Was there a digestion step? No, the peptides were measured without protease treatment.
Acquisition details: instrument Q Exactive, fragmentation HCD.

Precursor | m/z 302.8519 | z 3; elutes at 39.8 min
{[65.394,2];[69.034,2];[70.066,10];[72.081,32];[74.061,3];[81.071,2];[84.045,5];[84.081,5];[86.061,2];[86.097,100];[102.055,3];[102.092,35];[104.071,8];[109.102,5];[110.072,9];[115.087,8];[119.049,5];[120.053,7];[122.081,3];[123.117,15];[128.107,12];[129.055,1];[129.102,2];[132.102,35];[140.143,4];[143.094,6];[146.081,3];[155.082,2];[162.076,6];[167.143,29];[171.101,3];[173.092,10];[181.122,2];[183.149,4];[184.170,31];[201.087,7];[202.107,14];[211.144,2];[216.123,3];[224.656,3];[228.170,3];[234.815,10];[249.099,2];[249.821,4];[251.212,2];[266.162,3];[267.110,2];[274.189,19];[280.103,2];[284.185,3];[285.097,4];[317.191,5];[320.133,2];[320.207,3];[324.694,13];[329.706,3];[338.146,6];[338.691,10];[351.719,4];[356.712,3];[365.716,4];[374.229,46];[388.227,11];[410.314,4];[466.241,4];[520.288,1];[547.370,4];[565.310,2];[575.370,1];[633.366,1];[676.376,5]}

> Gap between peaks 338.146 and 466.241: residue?
Gap of 128.095 observed, consistent with residue mass 128.095 for lysine (K).

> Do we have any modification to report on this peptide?
No modification to report.

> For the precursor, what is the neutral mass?
The m/z less the proton mass (1.00728), all multiplied by 3, is 905.534 Da.

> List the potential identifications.
AEHKPLVL
Certainty: fairly high, 95%

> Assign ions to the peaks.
{"86.10": "L/I immonium", "132.10": "y1", "72.08": "V immonium", "388.23": "b7(2+)", "70.07": "P immonium", "338.69": "b6(2+)", "173.09": "a2", "110.07": "H immonium", "201.09": "b2", "338.15": "b3", "84.05": "E-H2O immonium", "676.38": "b6", "84.08": "K-NH3 immonium", "466.24": "b4", "102.06": "E immonium", "320.13": "b3-H2O"}

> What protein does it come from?
Cytoplasmic dynein 1 heavy chain 1 (DYNC1H1, Q14204), residues 2586 to 2593.

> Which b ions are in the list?
b2, b3, b4, b6 and b7.

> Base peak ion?
It is L/I immonium at m/z 86.097: the immonium ion of leucine or isoleucine.